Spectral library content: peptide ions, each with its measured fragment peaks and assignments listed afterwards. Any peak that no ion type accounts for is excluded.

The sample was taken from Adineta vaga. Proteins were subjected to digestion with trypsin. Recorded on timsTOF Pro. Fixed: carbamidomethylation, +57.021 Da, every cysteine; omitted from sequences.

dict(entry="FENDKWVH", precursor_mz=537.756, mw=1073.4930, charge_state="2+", masses=np.array([249.123, 255.144, 358.172, 441.223, 455.216, 455.711, 464.219, 487.214, 506.188, 529.243, 529.279, 544.253, 569.315, 684.352, 780.370, 798.388, 802.354, 820.364, 909.425, 910.413, 919.431, 927.428, 928.435]), heights=np.array([0.424, 0.184, 0.198, 0.316, 0.250, 0.094, 0.147, 0.129, 0.098, 0.123, 0.143, 0.323, 0.125, 0.253, 0.116, 1.000, 0.132, 0.439, 0.084, 0.101, 0.188, 0.179, 0.192]), label=["a2", "y2", "int(NDK)", "y3", "y7-H2O^2", "y7-NH3^2", "y7^2", "int(ENDK)", "b4", "precursor-NH3^2", "int(DKWV)", "int(NDKW)", "y4", "y5", "y6-H2O", "y6", "b6-H2O", "b6", "y7-H2O", "y7-NH3", "b7", "y7", "y7 13C"])
Confidence in the match: very strong

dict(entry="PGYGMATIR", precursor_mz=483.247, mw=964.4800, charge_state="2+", masses=np.array([347.172, 375.164, 389.252, 442.276, 443.264, 460.290, 474.246, 574.297, 591.332, 648.350, 811.412, 850.425, 868.435]), heights=np.array([0.037, 0.035, 0.040, 0.019, 0.028, 0.118, 0.062, 0.020, 0.105, 0.808, 0.404, 0.050, 1.000]), label=["a4", "b4", "y3", "y4-H2O", "y4-NH3", "y4", "precursor-H2O^2", "y5-NH3", "y5", "y6", "y7", "y8-H2O", "y8"])
Confidence in the match: very strong